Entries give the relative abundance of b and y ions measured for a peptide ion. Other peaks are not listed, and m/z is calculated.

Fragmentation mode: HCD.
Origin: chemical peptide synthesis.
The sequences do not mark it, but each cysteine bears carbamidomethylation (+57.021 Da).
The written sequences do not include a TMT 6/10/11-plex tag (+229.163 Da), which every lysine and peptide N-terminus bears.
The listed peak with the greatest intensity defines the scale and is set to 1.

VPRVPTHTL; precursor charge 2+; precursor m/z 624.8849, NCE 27
(233.150, 0.09) [y2]|(329.239, 1.00) [b1]|(370.208, 0.09) [y3]|(426.291, 0.02) [b2]|(440.284, 0.06) [b6^2]|(508.814, 0.59) [b7^2]|
(559.338, 0.60) [b8^2]|(582.393, 0.05) [b3]|(667.377, 0.04) [y6]|(681.461, 0.09) [b4]|(879.561, 0.05) [b6]|(920.531, 0.69) [y8]|
(1016.620, 0.04) [b7]

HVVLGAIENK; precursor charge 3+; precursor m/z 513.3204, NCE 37
(184.118, 0.01) [b1^2]|(233.652, 0.13) [b2^2]|(245.663, 0.01) [y2^2]|(283.187, 0.21) [b3^2]|(339.729, 0.16) [b4^2]|(367.229, 0.51) [b1]|
(368.239, 0.92) [b5^2]|(376.276, 0.37) [y1]|(403.758, 0.11) [b6^2]|(466.298, 0.85) [b2]|(490.319, 0.80) [y2]|(565.366, 0.66) [b3]|
(619.361, 1.00) [y3]|(678.450, 0.16) [b4]|(732.445, 0.19) [y4]|(735.471, 0.49) [b5]|(803.482, 0.03) [y5]|(806.509, 0.60) [b6]|
(860.504, 0.13) [y6]|(919.593, 0.03) [b7]|(973.588, 0.03) [y7]

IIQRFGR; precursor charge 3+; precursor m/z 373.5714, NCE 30
(175.119, 0.26) [y1]|(190.108, 0.05) [y3^2]|(232.140, 0.29) [y2]|(268.159, 0.03) [y4^2]|(332.188, 0.04) [y5^2]|(343.254, 1.00) [b1]|
(370.753, 0.26) [b4^2]|(379.209, 0.63) [y3]|(388.730, 0.35) [y6^2]|(444.287, 0.05) [b5^2]|(456.338, 0.56) [b2]|(472.798, 0.18) [b6^2]|
(535.310, 0.02) [y4]|(584.397, 0.17) [b3]|(663.369, 0.02) [y5]|(776.453, 0.04) [y6]

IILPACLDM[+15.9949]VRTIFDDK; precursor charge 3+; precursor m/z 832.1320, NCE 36
(343.254, 0.91) [b1]|(376.276, 0.85) [y1]|(456.338, 0.91) [b2]|(491.303, 0.64) [y2]|(562.319, 0.03) [y7^2]|(569.422, 1.00) [b3]|
(606.330, 0.12) [y3]|(611.853, 0.09) [y8^2]|(685.371, 0.21) [y9^2]|(737.512, 0.15) [b5]|(753.398, 0.24) [y4]|(764.433, 0.03) [b11^2]|
(866.482, 0.15) [y5]|(897.543, 0.09) [b6]|(963.487, 0.21) [y14^2]|(967.530, 0.18) [y6]|(1002.547, 0.09) [b15^2]|(1010.627, 0.06) [b7]|
(1020.029, 0.09) [y15^2]|(1060.060, 0.09) [b16^2]|(1076.571, 0.12) [y16^2]|(1125.654, 0.24) [b8]

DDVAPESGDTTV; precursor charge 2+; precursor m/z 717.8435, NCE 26
(118.086, 0.01) [y1]|(219.134, 0.21) [y2]|(320.182, 0.02) [y3]|(345.197, 0.02) [b1]|(460.224, 0.05) [b2]|(559.292, 0.16) [b3]|
(579.262, 0.04) [y6]|(630.330, 1.00) [b4]|(727.382, 0.02) [b5]|(805.357, 0.14) [y8]|(856.425, 0.35) [b6]|(876.395, 0.02) [y9]|
(943.457, 0.14) [b7]|(1000.478, 0.09) [b8]|(1115.505, 0.25) [b9]|(1216.553, 0.16) [b10]

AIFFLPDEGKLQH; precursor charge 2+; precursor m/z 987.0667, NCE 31
(156.077, 0.14) [y1]|(301.207, 0.77) [b1]|(414.291, 0.95) [b2]|(561.360, 0.77) [b3]|(576.814, 0.09) [y8^2]|(708.428, 0.95) [b4]|
(788.961, 0.23) [b10^2]|(811.499, 0.18) [y5]|(821.512, 1.00) [b5]|(845.503, 0.27) [b11^2]|(909.532, 0.73) [b12^2]|(940.541, 0.32) [y6]|
(1033.592, 0.18) [b7]|(1152.621, 0.91) [y8]|(1162.635, 0.05) [b8]|(1265.705, 0.18) [y9]|(1412.774, 0.14) [y10]|(1559.842, 0.14) [y11]

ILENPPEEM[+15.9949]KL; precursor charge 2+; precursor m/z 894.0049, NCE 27
(343.254, 0.49) [b1]|(456.338, 0.34) [b2]|(489.360, 0.05) [y2]|(544.797, 0.13) [y7^2]|(585.381, 0.64) [b3]|(601.818, 0.02) [y8^2]|
(636.395, 0.09) [y3]|(699.424, 1.00) [b4]|(765.438, 0.06) [y4]|(796.477, 0.16) [b5]|(828.458, 0.18) [b10^2]|(991.533, 0.12) [y6]|
(1022.572, 0.05) [b7]|(1088.586, 0.50) [y7]|(1151.615, 0.05) [b8]|(1202.629, 0.20) [y8]|(1331.671, 0.08) [y9]|(1444.755, 0.10) [y10]

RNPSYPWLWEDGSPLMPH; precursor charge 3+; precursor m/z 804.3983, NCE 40
(156.077, 1.00) [y1]|(250.661, 0.02) [b2^2]|(253.130, 0.79) [y2]|(299.187, 0.02) [b3^2]|(342.703, 0.10) [b4^2]|(384.170, 0.02) [y3]|
(386.271, 0.09) [b1]|(424.235, 0.13) [b5^2]|(472.761, 0.36) [b6^2]|(500.314, 0.11) [b2]|(565.801, 0.39) [b7^2]|(594.307, 0.03) [y5]|
(622.343, 0.41) [b8^2]|(684.399, 0.06) [b4]|(715.383, 0.15) [b9^2]|(779.904, 0.11) [b10^2]|(837.417, 0.19) [b11^2]|(847.462, 0.18) [b5]|
(865.928, 0.14) [b12^2]|(909.444, 0.11) [b13^2]|(1130.594, 0.12) [b7]|(1243.678, 0.11) [b8]|(1429.758, 0.02) [b9]

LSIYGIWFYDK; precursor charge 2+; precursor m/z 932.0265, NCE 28
(343.254, 0.29) [b1]|(376.276, 1.00) [y1]|(430.286, 0.24) [b2]|(491.303, 0.15) [y2]|(543.370, 0.33) [b3]|(654.366, 0.15) [y3]|
(706.434, 0.28) [b4]|(763.455, 0.14) [b5]|(801.434, 0.18) [y4]|(876.539, 0.42) [b6]|(987.514, 0.34) [y5]|(1062.619, 0.10) [b7]|
(1157.619, 0.14) [y7]|(1209.687, 0.06) [b8]|(1320.683, 0.11) [y8]|(1372.750, 0.04) [b9]|(1487.777, 0.10) [b10]